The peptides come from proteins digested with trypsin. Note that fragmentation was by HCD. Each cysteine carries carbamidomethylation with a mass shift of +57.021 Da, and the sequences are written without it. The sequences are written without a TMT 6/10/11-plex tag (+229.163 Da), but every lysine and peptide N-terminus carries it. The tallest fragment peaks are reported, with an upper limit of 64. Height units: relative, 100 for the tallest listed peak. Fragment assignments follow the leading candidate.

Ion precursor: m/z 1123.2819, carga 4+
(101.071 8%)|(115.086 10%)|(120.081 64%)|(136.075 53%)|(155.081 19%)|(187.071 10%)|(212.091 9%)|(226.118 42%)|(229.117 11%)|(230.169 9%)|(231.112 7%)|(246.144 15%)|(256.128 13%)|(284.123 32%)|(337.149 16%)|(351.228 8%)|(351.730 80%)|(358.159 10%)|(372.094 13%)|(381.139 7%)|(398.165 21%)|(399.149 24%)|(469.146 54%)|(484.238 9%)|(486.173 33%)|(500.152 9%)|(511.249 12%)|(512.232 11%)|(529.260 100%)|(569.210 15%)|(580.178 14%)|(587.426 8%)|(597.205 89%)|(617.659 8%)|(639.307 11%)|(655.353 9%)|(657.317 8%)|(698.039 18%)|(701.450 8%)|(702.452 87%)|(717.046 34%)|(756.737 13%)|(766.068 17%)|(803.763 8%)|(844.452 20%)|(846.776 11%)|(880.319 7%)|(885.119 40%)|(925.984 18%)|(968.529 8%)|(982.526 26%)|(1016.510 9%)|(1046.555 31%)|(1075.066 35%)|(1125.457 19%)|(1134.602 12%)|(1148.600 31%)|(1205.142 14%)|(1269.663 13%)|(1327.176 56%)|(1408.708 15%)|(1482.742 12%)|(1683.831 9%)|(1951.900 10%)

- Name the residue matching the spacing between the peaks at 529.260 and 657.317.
  The two peaks differ by 128.057; this matches glutamine (Q), residue mass 128.059.

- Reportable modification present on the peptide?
  Affirmative: phosphorylation on Y27.

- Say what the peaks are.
  101.07: Imm-Q
120.08: Imm-F
136.08: Imm-Y
155.08: PG internal
187.07: GE internal
226.12: PQ internal
229.12: y2-NH3
230.17: tag ion
246.14: y2
284.12: PGE internal
351.73: b2++
358.16: y3-NH3
372.09: QY(+79.97) internal
398.17: PGEN internal
469.15: PQY(+79.97) internal
500.15: QY(+79.97)Q internal
511.25: y5-H2O
512.23: y5-NH3
529.26: y5
587.43: b1
597.21: PQY(+79.97)Q internal
617.66: b11+++
639.31: y6-H2O
655.35: b12+++
657.32: y6
698.04: b13+++
702.45: b2
717.05: b14+++
766.07: b15+++
803.76: b16+++
844.45: b10++
846.78: b17+++
885.12: b18+++
925.98: b11++
982.53: b12++
1046.56: b13++
1075.07: b14++
1125.46: y9
1148.60: b15++
1205.14: b16++
1269.66: b17++
1327.18: b18++
1408.71: b19++

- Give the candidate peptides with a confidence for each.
  KDPEERPTFEYLQGFLEDYFTATEPQY(+79.97)QPGENL 0.99

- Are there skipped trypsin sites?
  1 missed, following K1.

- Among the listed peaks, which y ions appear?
  y2, y5, y6 and y9.

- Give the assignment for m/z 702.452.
  What appears at m/z 702.452 is b2, namely the first 2 residues (KD), charge 1+.